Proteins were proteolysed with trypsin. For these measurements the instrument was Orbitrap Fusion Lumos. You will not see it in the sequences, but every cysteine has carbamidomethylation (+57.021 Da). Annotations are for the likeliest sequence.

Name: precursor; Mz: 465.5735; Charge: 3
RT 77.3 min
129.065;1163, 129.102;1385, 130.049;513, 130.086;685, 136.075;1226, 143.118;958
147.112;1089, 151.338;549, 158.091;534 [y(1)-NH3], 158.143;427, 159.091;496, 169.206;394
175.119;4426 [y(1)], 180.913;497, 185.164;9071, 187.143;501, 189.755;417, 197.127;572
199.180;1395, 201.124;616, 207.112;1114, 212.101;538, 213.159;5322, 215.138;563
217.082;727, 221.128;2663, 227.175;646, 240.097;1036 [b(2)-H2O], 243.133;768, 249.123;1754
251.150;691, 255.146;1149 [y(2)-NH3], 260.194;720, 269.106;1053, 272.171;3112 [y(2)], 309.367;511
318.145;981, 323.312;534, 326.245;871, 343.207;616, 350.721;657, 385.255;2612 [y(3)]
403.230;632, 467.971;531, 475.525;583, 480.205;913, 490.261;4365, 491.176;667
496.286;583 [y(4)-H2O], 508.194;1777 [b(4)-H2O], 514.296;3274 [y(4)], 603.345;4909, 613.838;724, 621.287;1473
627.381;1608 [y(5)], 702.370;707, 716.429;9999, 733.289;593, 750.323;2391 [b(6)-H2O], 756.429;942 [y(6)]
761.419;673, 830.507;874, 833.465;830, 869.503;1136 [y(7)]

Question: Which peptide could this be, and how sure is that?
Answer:
1. EQMHLELELPR (99%)
Probably mixed in: VIILSLDR/2 at m/z 464.79, with b(2) 213.159, b(3) 326.245, y(3) 403.230, y(4) 490.261, y(5) 603.345, y(6) 716.429